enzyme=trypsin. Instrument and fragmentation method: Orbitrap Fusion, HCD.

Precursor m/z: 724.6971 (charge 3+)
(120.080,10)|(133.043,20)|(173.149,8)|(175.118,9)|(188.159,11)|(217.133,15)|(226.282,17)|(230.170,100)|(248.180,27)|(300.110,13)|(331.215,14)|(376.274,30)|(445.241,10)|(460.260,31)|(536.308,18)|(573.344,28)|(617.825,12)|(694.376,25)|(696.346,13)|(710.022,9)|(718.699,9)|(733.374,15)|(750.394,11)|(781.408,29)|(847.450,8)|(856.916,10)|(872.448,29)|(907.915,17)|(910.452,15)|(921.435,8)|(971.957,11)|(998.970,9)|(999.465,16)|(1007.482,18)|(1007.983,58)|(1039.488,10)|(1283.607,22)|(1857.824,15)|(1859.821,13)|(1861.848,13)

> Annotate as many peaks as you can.
120.080 -> immonium F | 133.043 -> immonium C(cam) | 230.170 -> whole tag | 331.215 -> b1 | 376.274 -> y1 | 445.241 -> b5 2+ | 460.260 -> b2 | 536.308 -> y2 | 573.344 -> b3 | 694.376 -> y4 | 696.346 -> b9 2+ | 718.699 -> p-H2O 3+ | 733.374 -> b4 | 781.408 -> y5 | 856.916 -> y12 2+ | 872.448 -> b5-NH3 | 910.452 -> y6 | 921.435 -> y13 2+ | 1039.488 -> y7 | 1283.607 -> y9

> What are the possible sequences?
[+229.1629]-TELC[+57.0215]RPFEESGTC[+57.0215]K[+229.1629]
Certainty: 99%
Not ruled out: none in contention